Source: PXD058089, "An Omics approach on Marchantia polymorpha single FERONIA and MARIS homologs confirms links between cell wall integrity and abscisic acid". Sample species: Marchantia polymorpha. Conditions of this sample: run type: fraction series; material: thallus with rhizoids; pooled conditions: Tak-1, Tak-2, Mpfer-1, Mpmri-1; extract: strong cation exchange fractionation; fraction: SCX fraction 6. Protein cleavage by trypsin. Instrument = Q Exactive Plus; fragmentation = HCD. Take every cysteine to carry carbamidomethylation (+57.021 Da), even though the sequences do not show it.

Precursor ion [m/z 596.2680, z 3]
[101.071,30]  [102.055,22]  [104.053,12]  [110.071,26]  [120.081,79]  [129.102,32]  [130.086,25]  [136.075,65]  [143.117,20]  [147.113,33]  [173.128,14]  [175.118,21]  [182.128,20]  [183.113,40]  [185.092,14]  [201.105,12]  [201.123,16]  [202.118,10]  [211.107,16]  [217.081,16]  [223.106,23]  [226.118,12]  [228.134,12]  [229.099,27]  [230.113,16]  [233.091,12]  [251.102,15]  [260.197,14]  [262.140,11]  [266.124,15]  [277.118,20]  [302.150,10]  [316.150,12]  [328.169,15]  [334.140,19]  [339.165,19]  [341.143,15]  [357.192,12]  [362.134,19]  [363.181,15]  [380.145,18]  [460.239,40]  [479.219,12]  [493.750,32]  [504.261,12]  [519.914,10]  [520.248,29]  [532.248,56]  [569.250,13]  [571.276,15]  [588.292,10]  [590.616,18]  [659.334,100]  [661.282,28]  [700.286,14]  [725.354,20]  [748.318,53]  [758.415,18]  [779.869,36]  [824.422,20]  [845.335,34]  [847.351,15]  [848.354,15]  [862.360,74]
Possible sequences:
- YSEVFEGINSENNER	0.99
Mods: none
Monoisotopic mass: 1785.7806 Da
Error: +0.9 ppm
Matched intensity: 37%
Bond coverage: 8 of 14
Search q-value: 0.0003
Protein match: non-specific serine/threonine protein kinase (AXG93_1617s1020, A0A176W6M7)
Protein positions: 133-147
Peak assignments: y1 175.118, y4 532.248, y5 661.282, y6 748.318, y7 862.360, b2 251.102, b3 380.145, b4 479.219, y7-17 845.335, b2-18 233.091, b3-18 362.134, a2 223.106, internal-SEV 316.150, internal-FEG 334.140, imm. E 102.055, imm. F 120.081, imm. Y 136.075